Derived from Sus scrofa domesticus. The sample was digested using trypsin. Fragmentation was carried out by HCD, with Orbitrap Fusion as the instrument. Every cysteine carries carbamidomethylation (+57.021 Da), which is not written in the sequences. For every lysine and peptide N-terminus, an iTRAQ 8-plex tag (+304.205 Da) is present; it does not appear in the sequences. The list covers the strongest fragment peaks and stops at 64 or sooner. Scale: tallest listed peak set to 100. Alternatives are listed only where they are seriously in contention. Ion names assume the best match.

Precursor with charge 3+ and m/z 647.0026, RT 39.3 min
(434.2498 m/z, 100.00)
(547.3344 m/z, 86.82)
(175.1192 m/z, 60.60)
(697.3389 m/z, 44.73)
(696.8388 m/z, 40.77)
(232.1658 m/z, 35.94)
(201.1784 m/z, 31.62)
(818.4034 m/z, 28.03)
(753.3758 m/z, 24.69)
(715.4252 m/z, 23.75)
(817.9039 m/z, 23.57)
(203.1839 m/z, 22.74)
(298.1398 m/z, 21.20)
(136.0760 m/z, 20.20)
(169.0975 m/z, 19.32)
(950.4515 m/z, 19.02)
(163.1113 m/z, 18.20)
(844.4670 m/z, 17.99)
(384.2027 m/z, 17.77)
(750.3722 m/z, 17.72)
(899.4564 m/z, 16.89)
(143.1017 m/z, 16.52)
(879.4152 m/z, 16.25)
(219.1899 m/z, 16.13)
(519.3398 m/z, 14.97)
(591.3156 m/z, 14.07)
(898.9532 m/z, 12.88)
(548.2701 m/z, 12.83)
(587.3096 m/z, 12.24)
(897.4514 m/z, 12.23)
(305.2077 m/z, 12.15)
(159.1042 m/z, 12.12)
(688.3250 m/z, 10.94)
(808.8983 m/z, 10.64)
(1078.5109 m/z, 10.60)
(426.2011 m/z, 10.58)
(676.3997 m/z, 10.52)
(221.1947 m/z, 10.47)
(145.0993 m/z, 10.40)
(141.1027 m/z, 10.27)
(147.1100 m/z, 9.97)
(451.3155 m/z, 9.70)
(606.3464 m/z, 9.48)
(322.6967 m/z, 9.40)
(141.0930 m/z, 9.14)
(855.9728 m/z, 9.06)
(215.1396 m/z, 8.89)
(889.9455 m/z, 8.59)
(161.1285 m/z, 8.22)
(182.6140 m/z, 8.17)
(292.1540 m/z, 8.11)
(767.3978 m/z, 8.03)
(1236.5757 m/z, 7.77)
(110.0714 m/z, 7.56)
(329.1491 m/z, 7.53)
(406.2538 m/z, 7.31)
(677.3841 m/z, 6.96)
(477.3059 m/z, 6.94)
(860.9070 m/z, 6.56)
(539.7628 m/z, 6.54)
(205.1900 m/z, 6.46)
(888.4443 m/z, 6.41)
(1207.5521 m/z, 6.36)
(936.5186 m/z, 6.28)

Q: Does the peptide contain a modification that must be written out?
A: No, none.

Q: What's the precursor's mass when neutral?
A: From (m/z − 1.00728) × 3 we get 1937.986 Da.

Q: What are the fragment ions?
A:
434.2498  b1
547.3344  b2
175.1192  y1
697.3389  y11²⁺+i
696.8388  y11²⁺
753.3758  y12²⁺
715.4252  b4
298.1398  int(PAE)
136.0760  immonium Y
169.0975  int(PA)
950.4515  y7-NH3
844.4670  b5
384.2027  y5²⁺
750.3722  y5-NH3
879.4152  y6-NH3
519.3398  a2
548.2701  y8²⁺
587.3096  y4-NH3
688.3250  y11-NH3²⁺
1078.5109  y8-NH3
141.1027  int(PA-CO)
767.3978  y5
406.2538  a1
539.7628  y8-NH3²⁺
1207.5521  y9-NH3

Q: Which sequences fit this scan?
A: ELPAEQAEYCIRR [high, 99%]

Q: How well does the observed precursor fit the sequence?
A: With a calculated m/z of 647.0051, the error comes to -3.9 ppm.

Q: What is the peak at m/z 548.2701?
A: m/z: 548.2701 | Ion: y8²⁺ | Description: the last 8 residues (QAEYCIRR), charge 2+

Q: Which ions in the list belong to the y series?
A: y1, y5, y8, y11 and y12.

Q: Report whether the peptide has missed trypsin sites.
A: Number missed: 1, directly after R12.